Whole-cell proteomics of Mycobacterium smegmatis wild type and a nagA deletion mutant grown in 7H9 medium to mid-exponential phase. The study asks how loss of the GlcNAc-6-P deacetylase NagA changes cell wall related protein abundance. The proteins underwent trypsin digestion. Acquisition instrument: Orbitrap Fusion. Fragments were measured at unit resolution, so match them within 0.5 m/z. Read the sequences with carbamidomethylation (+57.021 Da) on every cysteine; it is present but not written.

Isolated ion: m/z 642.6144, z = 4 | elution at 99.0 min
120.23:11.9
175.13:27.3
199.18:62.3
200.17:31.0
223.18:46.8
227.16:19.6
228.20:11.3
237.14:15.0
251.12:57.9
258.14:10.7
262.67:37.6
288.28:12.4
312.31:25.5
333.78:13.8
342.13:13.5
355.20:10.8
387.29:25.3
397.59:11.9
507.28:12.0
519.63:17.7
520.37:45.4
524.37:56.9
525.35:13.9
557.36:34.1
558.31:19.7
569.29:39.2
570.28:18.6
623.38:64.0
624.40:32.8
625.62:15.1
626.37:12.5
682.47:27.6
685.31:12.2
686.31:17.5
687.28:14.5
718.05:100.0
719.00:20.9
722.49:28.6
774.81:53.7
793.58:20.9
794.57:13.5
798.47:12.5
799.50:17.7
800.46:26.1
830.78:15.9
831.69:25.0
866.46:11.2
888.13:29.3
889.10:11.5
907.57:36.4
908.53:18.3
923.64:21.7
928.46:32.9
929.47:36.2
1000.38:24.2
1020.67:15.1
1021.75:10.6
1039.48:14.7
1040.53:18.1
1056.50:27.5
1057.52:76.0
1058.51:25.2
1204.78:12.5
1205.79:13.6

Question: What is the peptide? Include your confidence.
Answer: HLGNFPQAFTHLALINAVVHVIR (99%)

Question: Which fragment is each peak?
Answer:
m/z 120.23: immonium F
m/z 175.13: y1
m/z 223.18: a2
m/z 251.12: b2
m/z 262.67: y4^2
m/z 288.28: y2
m/z 312.31: y5^2
m/z 333.78: b6^2
m/z 387.29: y3
m/z 519.63: y14^3
m/z 524.37: y4
m/z 525.35: y4+i
m/z 557.36: b10^2
m/z 569.29: b5
m/z 570.28: b5+i
m/z 623.38: y5
m/z 624.40: y5+i
m/z 682.47: b12^2
m/z 718.05: b13^2
m/z 722.49: y6
m/z 774.81: b14^2
m/z 793.58: y7
m/z 794.57: y7+i
m/z 907.57: y8
m/z 908.53: y8+i
m/z 923.64: b17^2
m/z 1000.38: y18^2
m/z 1020.67: y9
m/z 1021.75: y9+i
m/z 1204.78: y11